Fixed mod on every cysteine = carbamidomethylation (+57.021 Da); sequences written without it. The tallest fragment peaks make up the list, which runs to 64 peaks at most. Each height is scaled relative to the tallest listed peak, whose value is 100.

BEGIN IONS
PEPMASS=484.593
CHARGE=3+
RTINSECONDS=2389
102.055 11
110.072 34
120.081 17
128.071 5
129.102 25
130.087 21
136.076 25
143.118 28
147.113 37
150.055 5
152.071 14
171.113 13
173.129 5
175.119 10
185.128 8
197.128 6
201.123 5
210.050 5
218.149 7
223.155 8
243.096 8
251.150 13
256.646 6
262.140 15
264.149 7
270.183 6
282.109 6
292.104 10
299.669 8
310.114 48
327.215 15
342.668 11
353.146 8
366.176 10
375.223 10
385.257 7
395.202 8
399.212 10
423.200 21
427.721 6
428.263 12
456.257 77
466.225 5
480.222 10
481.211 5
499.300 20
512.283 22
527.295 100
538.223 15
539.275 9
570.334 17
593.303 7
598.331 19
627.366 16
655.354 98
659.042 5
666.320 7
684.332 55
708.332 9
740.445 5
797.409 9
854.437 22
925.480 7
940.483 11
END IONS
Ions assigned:
147.113,y1
262.140,y2
375.223,y3
512.283,y4
256.646,y4^2
684.332,y6
342.668,y6^2
797.409,y7
399.212,y7^2
854.437,y8
427.721,y8^2
925.480,y9
327.215,b3
456.257,b4
527.295,b5
264.149,b5^2
598.331,b6
299.669,b6^2
655.354,b7
940.483,b10
539.275,b11^2
129.102,y1-H2O
130.087,y1-NH3
666.320,y6-H2O
428.263,a4
499.300,a5
570.334,a6
143.118,int VA-CO
171.113,int VA
223.155,int HI-CO
251.150,int HI
310.114,int GDH
366.176,int DHI
423.200,int LGDH
102.055,immonium E
110.072,immonium H
Best hit: RVAEAAGLGDHIDK
P(correct): 99%
Runners-up: none close
Modified residues: none; Protein match: Nascent polypeptide-associated complex subunit alpha (icd-2, Q86S66); Residues: 38-51; Species: Caenorhabditis elegans; Measured neutral mass: 1450.757 Da

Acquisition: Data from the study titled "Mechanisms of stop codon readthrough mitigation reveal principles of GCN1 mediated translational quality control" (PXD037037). Organisms in this study: Caenorhabditis elegans and Homo sapiens. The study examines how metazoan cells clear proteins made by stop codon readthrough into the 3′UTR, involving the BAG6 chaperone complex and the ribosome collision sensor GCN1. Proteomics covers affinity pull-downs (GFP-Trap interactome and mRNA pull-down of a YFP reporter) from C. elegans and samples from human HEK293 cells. The digest was prepared with trypsin. Mass spectrometer Q Exactive HF, fragmentation HCD.